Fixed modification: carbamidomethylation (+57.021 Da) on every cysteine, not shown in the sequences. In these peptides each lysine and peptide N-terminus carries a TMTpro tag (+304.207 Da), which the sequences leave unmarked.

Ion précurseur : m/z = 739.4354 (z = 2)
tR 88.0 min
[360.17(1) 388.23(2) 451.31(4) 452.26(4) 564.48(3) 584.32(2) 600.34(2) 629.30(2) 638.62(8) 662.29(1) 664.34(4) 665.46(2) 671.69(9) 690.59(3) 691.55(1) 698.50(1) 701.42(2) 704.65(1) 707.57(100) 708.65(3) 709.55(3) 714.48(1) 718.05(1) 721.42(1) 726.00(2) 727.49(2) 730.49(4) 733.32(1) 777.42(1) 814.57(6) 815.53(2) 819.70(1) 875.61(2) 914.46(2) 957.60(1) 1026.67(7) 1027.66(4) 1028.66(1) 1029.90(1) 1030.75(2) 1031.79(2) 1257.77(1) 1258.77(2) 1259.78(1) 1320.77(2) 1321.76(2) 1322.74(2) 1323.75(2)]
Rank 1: M(+15.99)PDLHLK
Chance of being right: 90%
Mods: oxidation on M1
Chemical formula: C54[13C]14H114N12[15N]4O17S
Backbone bonds with an ion: 5 of 6
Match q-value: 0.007
Species: Homo sapiens
Observed mass: 1476.856 Da
Annotated peaks: 451.31 y1, 452.26 b1, 564.48 y2, 664.34 b3, 665.46 b3 M+1, 730.49 precursor-H2O^2, 777.42 b4, 814.57 y4, 815.53 y4 M+1, 914.46 b5, 1026.67 y6

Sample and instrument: Species of origin: Homo sapiens. Biotin labeling (500 µM, 1 h), streptavidin pulldown, on-bead trypsin digestion, TMT10plex labeling, high-pH reversed-phase fractionation into 8 fractions; nano-LC C18 on Orbitrap Fusion with multinotch SPS-MS3; Proteome Discoverer 2.4. Experimental condition: strain: HEK293A; material: cells; extract: streptavidin pulldown of biotinylated proteins; multiplexed conditions: Galphaq(Q209L)-TurboID, Galphaq(wild type)-TurboID, TurboID-CaaX control. Proteins were cut into peptides with trypsin. Run on Orbitrap Fusion, fragmented with CID. Fragments were measured at unit resolution, so match them within 0.5 m/z.